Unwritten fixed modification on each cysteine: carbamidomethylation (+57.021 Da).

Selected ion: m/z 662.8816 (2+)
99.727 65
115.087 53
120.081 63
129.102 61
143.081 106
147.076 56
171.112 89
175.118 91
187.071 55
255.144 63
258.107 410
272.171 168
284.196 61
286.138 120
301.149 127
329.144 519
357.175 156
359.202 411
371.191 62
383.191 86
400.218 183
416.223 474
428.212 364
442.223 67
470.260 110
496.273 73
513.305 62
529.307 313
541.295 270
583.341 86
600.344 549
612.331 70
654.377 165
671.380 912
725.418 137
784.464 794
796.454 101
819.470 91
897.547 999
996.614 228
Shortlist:
1. AADAVLLAAIGSPR: near certain, 99%
Modified residues: none
Formula: C58H101N17O18
Cleavages seen: 12 of 13
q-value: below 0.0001
Measured neutral mass: 1323.749 Da
Annotated peaks: a2 at 115.09 | b2 at 143.08 | int(AV) at 171.11 | y1 at 175.12 | int(AD) at 187.07 | y2-NH3 at 255.14 | b3 at 258.11 | y2 at 272.17 | int(AVL) at 284.20 | int(DAV) at 286.14 | a4 at 301.15 | b4 at 329.14 | int(ADAV) at 357.18 | y3 at 359.20 | a5 at 400.22 | y4 at 416.22 | b5 at 428.21 | a6 at 513.31 | y5 at 529.31 | b6 at 541.30 | y6 at 600.34 | b7 at 654.38 | y7 at 671.38 | b8 at 725.42 | y8 at 784.46 | b9 at 796.45 | y9 at 897.55 | y10 at 996.61

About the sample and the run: Sample details: organism: Synechococcus; treatment: cyanophage infection. enzyme=trypsin. Setup: Q Exactive, HCD.